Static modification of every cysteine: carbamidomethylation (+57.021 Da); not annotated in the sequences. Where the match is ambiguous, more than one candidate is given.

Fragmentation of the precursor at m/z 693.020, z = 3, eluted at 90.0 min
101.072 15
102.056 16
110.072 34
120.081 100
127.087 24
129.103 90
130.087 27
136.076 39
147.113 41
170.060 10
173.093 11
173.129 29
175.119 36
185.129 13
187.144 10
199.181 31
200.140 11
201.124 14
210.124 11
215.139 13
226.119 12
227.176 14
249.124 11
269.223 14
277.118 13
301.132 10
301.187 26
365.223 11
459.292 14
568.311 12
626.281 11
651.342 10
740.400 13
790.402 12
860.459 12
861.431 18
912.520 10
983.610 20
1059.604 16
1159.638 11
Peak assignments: 147.113 is y1 +K, 459.292 is y4 +QAI, 790.402 is y7 +TDN(deam), 861.431 is y8 +A, 201.124 is b2 +TV, 129.103 is y1-H2O, 130.087 is y1-NH3, 173.129 is a2, 101.072 is imm Q, 102.056 is imm E, 120.081 is imm F
Interpretation: TVKGPDGLTAFEATDN(deam)QAIK
Confidence in the match: 0.85
Other contenders: none of these - 0.15
Mods: deamidation on N16
Protein: Myotrophin (MTPN, P58546)
Position in protein: 95-114

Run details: This sample is of Homo sapiens origin. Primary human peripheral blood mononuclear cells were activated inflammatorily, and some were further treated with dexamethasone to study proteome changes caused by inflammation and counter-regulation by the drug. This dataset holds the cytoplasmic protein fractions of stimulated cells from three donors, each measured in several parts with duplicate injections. The proteins had been digested by trypsin. Fragment ions were generated by HCD.